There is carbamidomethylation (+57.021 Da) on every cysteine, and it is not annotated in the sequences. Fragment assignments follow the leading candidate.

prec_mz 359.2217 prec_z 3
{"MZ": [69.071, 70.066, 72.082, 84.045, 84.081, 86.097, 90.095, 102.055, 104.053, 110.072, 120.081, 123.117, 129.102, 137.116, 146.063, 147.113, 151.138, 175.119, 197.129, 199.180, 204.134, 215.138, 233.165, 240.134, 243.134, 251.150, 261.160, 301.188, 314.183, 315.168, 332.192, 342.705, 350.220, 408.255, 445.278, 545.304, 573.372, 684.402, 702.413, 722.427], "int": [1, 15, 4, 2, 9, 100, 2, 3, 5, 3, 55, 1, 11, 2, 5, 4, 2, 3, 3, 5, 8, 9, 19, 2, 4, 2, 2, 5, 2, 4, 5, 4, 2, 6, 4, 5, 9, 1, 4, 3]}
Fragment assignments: 147.113 -> y1 +K, 204.134 -> y2 +G, 332.192 -> y3 +Q, 445.278 -> y4 +I, 573.372 -> y5 +K, 702.413 -> y6 +E, 408.255 -> y7++ +L, 261.160 -> b2 +FI, 129.102 -> y1-H2O, 314.183 -> y3-H2O, 315.168 -> y3-NH3, 684.402 -> y6-H2O, 342.705 -> y6-H2O++, 233.165 -> a2, 215.138 -> int. LE-CO, 243.134 -> int. LE, 84.045 -> E-H2O immonium, 84.081 -> K-NH3 immonium, 86.097 -> L/I immonium, 102.055 -> E immonium, 120.081 -> F immonium
Proposed peptide: FILEKIQGK, very high
Chemical formula: C51H86N12O13; Theoretical neutral mass: 1074.6437 Da; Mass error: -0.4 ppm; Protein match: DNA topoisomerase 2-beta (TOP2B, Q02880); Protein positions: 1075-1083; Organism: Homo sapiens; Precursor neutral mass: 1074.643 Da

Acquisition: The sample analysed here came from Homo sapiens. The proteins had been digested by trypsin. Fragmented by HCD.